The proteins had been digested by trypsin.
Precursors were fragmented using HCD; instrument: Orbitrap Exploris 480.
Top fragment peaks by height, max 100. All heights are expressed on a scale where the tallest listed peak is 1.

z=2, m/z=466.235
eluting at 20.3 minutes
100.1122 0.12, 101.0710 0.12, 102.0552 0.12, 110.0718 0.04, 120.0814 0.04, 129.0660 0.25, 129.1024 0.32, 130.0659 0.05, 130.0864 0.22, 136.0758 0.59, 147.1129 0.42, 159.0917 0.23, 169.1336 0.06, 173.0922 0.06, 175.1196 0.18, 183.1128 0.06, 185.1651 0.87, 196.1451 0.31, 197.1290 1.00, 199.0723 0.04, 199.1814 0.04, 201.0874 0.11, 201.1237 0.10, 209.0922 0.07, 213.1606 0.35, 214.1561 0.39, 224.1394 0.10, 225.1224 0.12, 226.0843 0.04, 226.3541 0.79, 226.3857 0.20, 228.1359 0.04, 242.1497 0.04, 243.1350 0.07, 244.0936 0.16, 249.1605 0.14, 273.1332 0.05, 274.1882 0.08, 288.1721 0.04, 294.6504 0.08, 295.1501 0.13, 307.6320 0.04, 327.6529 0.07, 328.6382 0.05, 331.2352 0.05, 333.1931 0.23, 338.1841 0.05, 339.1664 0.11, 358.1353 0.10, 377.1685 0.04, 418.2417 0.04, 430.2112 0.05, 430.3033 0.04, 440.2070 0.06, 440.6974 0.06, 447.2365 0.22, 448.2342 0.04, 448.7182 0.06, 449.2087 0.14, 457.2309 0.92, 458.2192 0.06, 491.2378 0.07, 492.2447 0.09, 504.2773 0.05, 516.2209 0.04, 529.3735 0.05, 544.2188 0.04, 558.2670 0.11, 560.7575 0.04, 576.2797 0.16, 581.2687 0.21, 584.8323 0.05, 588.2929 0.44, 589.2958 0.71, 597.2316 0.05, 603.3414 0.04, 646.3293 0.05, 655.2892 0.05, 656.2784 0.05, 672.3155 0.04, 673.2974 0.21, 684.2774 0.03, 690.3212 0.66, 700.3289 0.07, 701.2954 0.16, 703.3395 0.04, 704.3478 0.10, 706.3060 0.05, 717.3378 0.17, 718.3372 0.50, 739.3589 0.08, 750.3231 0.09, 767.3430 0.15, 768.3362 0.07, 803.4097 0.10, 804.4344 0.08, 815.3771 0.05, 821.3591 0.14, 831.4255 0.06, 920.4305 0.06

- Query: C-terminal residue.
  Lysine, i.e. K.

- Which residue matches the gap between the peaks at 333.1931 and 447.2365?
  It works out to 114.0434, which fits asparagine (N) (residue mass 114.0429).

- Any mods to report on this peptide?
  No, nothing to report.

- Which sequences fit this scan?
    QINENWK (0.99)

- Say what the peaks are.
  101.0710 a1; 102.0552 immonium E; 129.1024 y1-H2O; 130.0864 y1-NH3; 147.1129 y1; 159.0917 immonium W; 214.1561 a2; 224.1394 b2-H2O; 225.1224 b2-NH3; 242.1497 b2; 333.1931 y2; 338.1841 b3-H2O; 339.1664 b3-NH3; 358.1353 internal NEN; 430.2112 y3-NH3; 447.2365 y3; 457.2309 precursor-H2O++; 544.2188 internal NENW; 558.2670 y4-H2O; 576.2797 y4; 581.2687 b5-H2O; 672.3155 y5-H2O; 673.2974 y5-NH3; 690.3212 y5; 767.3430 b6-H2O; 768.3362 b6-NH3; 803.4097 y6